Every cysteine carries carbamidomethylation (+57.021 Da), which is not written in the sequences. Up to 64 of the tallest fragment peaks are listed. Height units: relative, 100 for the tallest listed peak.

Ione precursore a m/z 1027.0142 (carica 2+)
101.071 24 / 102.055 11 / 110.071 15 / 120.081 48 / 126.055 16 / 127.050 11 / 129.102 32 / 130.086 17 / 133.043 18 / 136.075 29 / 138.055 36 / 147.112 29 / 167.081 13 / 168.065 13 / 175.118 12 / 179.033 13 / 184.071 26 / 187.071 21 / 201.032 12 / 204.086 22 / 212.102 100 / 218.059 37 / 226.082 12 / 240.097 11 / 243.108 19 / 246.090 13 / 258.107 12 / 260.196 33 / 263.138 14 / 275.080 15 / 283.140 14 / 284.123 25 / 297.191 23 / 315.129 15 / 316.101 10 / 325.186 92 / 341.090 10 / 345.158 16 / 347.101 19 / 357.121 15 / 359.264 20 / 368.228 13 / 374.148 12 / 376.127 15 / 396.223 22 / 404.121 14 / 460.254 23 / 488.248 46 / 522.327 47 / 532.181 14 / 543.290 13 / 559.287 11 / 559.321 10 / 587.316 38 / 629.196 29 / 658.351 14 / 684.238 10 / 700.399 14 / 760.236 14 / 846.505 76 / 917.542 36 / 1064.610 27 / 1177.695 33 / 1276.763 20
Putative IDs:
  GCGEQNMVLFAPNIYVLK	99%
Modified residues: only the fixed ones
Monoisotopic mass: 2052.0173 Da
Mass error: -1.7 ppm
Matched intensity: 62%
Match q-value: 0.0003
Precursor neutral mass: 2052.014 Da
Order not shown by the fragments: G1-C2, N6-M7, P12-I14
Explained peaks: 325.186 is PNI internal | 846.505 is y7 | 120.081 is Imm-F | 522.327 is y4 | 488.248 is PNIY internal | 587.316 is PNIYV internal | 218.059 is b2 | 917.542 is y8 | 1177.695 is y10 | 260.196 is y2 | 129.102 is y1-H2O | 136.075 is Imm-Y | 629.196 is b6-NH3 | 147.112 is y1 | 1064.610 is y9 | 101.071 is Imm-Q | 396.223 is APNI internal | 359.264 is y3 | 1276.763 is y11 | 347.101 is CGE internal | 133.043 is Imm-C(cam) | 130.086 is y1-NH3 | 345.158 is NMV internal | 376.127 is a4 | 275.080 is b3 | 315.129 is GEQ internal | 404.121 is b4 | 760.236 is b7-NH3 | 283.140 is APN internal | 700.399 is PNIYVL internal | 532.181 is b5 | 374.148 is QNM internal | 102.055 is Imm-E

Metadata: Biological source: Rattus norvegicus. Experimental condition: method: nanoLC-MS/MS, data-dependent acquisition, label-free. Peptides were produced with trypsin as the protease.